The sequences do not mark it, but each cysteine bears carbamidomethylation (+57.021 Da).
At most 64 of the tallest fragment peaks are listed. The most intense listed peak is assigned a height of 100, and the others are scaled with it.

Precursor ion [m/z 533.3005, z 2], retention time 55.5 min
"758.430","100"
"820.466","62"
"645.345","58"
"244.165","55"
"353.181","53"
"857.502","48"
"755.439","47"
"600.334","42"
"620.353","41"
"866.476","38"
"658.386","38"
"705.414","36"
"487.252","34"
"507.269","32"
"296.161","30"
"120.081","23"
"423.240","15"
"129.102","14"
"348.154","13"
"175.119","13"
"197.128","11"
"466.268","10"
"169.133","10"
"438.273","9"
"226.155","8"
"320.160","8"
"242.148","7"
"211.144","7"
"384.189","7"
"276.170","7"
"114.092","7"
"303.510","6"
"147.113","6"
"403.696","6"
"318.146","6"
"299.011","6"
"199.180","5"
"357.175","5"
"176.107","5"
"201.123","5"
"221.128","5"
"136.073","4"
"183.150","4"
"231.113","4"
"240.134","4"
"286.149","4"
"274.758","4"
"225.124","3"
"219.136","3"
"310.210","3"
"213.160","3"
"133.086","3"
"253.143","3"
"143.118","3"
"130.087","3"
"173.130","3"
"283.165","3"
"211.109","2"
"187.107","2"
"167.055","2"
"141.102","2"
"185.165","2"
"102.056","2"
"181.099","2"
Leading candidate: [Gln->pyro-Glu]-QIAGLIGADPK - 99%
Elemental formula: C48H80N12O15 | Calculated mass: 1064.5866 Da | Error: -0.2 ppm | Protein's organism: Chlamydomonas reinhardtii | Neutral mass: 1064.586 Da
Peak annotations:
- y1-H2O, 129.10
- y1-NH3, 130.09
- y1, 147.11
- a2, 197.13
- b2, 225.12
- y2-H2O, 226.16
- int(IAG), 242.15
- y2, 244.17
- b3, 296.16
- b4, 353.18
- int(IGAD), 357.18
- a5, 438.27
- b5, 466.27
- y5, 487.25
- y6, 600.33

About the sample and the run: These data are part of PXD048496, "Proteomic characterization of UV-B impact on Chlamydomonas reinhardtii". The sample material stems from Chlamydomonas reinhardtii. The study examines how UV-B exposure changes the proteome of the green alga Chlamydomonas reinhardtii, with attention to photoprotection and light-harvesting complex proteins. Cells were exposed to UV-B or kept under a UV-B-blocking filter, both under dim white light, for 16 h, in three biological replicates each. Conditions of this sample: material: cells, membrane-enriched pellet; treatment: control (UV-B blocked); time: 16 h; medium: High Salt Medium. Peptides were produced with trypsin as the protease. These spectra were measured on Q Exactive HF.